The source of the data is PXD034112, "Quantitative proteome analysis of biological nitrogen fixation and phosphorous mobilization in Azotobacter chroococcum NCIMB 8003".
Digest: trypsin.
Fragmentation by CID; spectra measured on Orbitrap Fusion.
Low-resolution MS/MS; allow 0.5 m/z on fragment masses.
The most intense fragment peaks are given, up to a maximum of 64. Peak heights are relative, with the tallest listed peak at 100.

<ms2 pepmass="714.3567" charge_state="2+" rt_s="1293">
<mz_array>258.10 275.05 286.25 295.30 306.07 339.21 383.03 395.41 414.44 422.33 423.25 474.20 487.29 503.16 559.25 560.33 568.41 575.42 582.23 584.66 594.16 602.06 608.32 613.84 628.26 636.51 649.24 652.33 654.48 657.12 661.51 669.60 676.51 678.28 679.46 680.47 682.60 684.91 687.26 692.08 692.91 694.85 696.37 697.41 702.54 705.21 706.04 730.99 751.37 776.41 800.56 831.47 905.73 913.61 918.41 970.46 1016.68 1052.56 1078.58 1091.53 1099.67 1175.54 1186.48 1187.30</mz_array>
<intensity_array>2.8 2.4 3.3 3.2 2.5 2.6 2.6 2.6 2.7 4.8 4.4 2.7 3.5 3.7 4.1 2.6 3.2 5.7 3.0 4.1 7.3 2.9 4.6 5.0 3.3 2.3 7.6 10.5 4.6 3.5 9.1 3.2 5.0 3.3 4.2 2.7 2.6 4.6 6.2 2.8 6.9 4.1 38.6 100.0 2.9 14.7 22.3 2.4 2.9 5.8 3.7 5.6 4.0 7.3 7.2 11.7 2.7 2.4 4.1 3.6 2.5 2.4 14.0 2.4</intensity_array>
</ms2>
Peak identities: 487.29 -> a5, 575.42 -> y5, 652.33 -> b6, 705.21 -> parent-H2O^2+, 776.41 -> y7, 913.61 -> y8, 970.46 -> y9, 1052.56 -> b10-NH3, 1099.67 -> y10, 1186.48 -> y11, 1187.30 -> y11 isotope
Top candidate: LQSEGHSNESLAR, 0.99
Mods: none; Elemental formula: C57H94N20O23; Bond coverage: 6 of 12; Stretches of unproven order: L1-Q2, S7-N8, E9-R13